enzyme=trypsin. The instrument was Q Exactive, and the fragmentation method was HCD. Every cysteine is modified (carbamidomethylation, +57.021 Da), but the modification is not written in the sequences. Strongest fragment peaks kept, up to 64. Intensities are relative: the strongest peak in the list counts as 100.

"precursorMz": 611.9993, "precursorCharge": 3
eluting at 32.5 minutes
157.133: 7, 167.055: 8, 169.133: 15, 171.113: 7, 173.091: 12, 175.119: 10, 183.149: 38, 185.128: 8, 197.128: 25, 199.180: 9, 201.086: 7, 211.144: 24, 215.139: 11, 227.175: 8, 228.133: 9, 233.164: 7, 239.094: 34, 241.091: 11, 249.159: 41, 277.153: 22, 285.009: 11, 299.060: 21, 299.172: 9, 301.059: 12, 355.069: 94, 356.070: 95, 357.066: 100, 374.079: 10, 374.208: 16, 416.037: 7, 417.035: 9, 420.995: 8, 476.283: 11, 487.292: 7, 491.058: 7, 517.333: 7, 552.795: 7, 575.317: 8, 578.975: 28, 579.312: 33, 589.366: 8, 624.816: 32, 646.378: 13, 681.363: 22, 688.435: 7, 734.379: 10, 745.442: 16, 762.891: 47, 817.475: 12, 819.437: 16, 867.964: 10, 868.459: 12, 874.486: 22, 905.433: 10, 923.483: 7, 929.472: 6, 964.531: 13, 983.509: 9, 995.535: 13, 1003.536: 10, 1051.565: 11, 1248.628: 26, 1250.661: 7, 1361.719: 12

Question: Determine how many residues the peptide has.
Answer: Length: 16 residues.

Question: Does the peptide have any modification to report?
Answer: Nope.

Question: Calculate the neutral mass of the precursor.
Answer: 1832.976 Da = 3 × (m/z − 1.00728).

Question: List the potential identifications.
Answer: VPLYIGSTEEVEKLEK
Chance of being right: 0.99

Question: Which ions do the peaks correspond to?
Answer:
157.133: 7 [?], 167.055: 8 [?], 169.133: 15 [a(2)], 171.113: 7 [?], 173.091: 12 [?], 175.119: 10 [?], 183.149: 38 [?], 185.128: 8 [?], 197.128: 25 [b(2)], 199.180: 9 [?], 201.086: 7 [?], 211.144: 24 [?], 215.139: 11 [?], 227.175: 8 [?], 228.133: 9 [?], 233.164: 7 [?], 239.094: 34 [?], 241.091: 11 [?], 249.159: 41 [?], 277.153: 22 [?], 285.009: 11 [?], 299.060: 21 [?], 299.172: 9 [?], 301.059: 12 [?], 355.069: 94 [?], 356.070: 95 [?], 357.066: 100 [?], 374.079: 10 [?], 374.208: 16 [internal PLY], 416.037: 7 [?], 417.035: 9 [?], 420.995: 8 [?], 476.283: 11 [?], 487.292: 7 [internal PLYI], 491.058: 7 [?], 517.333: 7 [y(4)], 552.795: 7 [y(9)(2+)], 575.317: 8 [?], 578.975: 28 [y(15)(3+)], 579.312: 33 [y(15)(3+) iso1], 589.366: 8 [?], 624.816: 32 [y(11)(2+)], 646.378: 13 [y(5)], 681.363: 22 [y(12)(2+)], 688.435: 7 [?], 734.379: 10 [?], 745.442: 16 [y(6)], 762.891: 47 [y(13)(2+)], 817.475: 12 [?], 819.437: 16 [y(14)(2+)], 867.964: 10 [y(15)(2+)], 868.459: 12 [y(15)(2+) iso1], 874.486: 22 [y(7)], 905.433: 10 [?], 923.483: 7 [?], 929.472: 6 [?], 964.531: 13 [?], 983.509: 9 [?], 995.535: 13 [?], 1003.536: 10 [y(8)], 1051.565: 11 [?], 1248.628: 26 [y(11)], 1250.661: 7 [?], 1361.719: 12 [y(12)]